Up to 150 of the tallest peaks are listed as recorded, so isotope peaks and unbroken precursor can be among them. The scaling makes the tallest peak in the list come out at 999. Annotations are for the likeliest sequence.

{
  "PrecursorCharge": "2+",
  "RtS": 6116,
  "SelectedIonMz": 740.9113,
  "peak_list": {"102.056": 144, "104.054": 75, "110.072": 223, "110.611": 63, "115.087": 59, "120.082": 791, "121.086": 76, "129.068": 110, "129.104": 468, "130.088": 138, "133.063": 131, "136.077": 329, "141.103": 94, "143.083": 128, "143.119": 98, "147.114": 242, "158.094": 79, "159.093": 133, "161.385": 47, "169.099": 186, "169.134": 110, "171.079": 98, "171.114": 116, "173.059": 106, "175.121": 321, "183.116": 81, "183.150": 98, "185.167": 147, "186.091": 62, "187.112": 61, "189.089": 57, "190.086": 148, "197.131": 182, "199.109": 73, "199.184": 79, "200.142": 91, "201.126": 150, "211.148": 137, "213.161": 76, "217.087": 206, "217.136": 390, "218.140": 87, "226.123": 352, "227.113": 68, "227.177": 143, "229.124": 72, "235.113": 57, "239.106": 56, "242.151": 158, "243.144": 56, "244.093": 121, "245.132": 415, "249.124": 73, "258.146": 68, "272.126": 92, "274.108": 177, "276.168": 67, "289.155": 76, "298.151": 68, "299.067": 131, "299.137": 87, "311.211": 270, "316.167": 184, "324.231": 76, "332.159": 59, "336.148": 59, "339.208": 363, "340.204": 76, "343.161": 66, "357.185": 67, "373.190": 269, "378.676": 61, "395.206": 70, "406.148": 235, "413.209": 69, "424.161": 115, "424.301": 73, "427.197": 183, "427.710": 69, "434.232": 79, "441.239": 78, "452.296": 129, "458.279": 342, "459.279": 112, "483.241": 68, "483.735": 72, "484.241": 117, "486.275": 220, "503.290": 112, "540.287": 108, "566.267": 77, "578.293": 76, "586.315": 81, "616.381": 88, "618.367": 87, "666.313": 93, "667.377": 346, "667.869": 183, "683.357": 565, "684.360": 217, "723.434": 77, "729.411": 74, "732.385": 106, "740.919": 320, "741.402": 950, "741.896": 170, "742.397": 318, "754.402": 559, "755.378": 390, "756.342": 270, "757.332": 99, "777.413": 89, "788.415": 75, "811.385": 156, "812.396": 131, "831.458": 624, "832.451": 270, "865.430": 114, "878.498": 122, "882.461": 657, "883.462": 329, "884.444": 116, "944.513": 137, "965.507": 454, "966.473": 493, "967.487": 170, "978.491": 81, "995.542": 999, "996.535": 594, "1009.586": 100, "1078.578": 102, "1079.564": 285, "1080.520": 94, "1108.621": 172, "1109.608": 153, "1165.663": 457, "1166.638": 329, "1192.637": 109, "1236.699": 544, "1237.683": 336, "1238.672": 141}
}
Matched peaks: {"120.082": "imm F", "121.086": "imm F M+1", "136.077": "imm Y", "158.094": "y1-NH3", "175.121": "y1", "217.136": "a2", "218.140": "a2 M+1", "226.123": "internal-PAG", "242.151": "internal-AGI", "245.132": "b2", "276.168": "y2", "316.167": "b3", "339.208": "internal-PAGI", "373.190": "b4", "458.279": "a5", "459.279": "a5 M+1", "486.275": "b5", "586.315": "y4", "667.377": "y12(2+)", "683.357": "y5", "684.360": "y5 M+1", "732.385": "prec-NH3(2+)", "754.402": "y6", "865.430": "y7-NH3", "878.498": "b9-NH3", "882.461": "y7", "883.462": "y7 M+1", "978.491": "y8-NH3", "995.542": "y8", "1108.621": "y9", "1165.663": "y10", "1236.699": "y11"}
Suggested sequence: FPAGILQAPFYTR (very strong)
Modified residues: none; Theoretical neutral mass: 1479.7874 Da; Intensity explained: 38%; Cleavages seen: 11 of 12; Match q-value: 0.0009; Source protein: Endothelin-converting enzyme 1 (ECE1, P42892); Position in protein: 578-590

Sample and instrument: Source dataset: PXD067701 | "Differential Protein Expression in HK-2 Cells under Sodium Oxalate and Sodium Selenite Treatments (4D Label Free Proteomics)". The sample was obtained from Homo sapiens. Sample conditions: strain: HK-2; material: cells. For digestion, trypsin was used. Run on Q Exactive, fragmented with HCD.